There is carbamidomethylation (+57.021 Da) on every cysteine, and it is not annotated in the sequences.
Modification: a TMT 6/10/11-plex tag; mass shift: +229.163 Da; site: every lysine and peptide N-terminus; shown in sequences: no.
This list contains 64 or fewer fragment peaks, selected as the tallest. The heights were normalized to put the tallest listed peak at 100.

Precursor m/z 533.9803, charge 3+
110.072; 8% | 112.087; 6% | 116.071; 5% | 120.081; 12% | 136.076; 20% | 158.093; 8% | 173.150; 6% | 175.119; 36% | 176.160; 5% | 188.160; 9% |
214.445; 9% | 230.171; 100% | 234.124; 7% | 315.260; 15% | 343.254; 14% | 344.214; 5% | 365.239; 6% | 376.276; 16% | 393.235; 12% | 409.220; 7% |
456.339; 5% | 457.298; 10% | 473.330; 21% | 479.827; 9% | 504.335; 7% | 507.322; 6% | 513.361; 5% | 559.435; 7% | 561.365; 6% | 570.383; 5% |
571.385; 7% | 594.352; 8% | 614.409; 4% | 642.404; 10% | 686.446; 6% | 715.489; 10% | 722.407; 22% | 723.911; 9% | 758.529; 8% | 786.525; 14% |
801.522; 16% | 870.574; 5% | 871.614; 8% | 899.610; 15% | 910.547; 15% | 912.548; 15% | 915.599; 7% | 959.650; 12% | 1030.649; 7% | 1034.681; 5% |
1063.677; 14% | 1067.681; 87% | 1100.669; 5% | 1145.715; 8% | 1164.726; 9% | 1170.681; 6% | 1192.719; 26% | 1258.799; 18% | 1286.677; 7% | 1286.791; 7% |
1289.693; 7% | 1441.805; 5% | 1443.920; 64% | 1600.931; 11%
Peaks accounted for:
* 175.119 = y1
* 409.220 = y3
* 715.489 = b2
* 786.525 = b3
* 899.610 = b4
* 158.093 = y1-NH3
* 559.435 = a1
* 758.529 = a3
* 871.614 = a4
* 112.087 = imm. R-NH3
* 136.076 = imm. Y
* 230.171 = tag ion
Top hit: KQALYEYAR
Match confidence: 0.90
Formula: C68[13C]8H120N16[15N]2O19
Calculated mass: 1598.9186 Da
Precursor mass error: +0.3 ppm
Share of listed intensity explained: 28%
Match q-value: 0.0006
Species: Homo sapiens

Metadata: Sample species: Homo sapiens. Experimental condition: strain: iPSC line with NKX2-1 GFP and SFTPC tdTomato reporters; material: iPSC-derived alveolar epithelial type 2 cells; genotype: doxycycline-inducible KRAS G12D in AAVS1; extract: whole proteome; tmt mix: doxycycline vs vehicle. Digestion: trypsin. The instrument in this experiment was Q Exactive HF-X. Processing: isotope clusters collapsed and converted to charge 1; other peaks left as measured.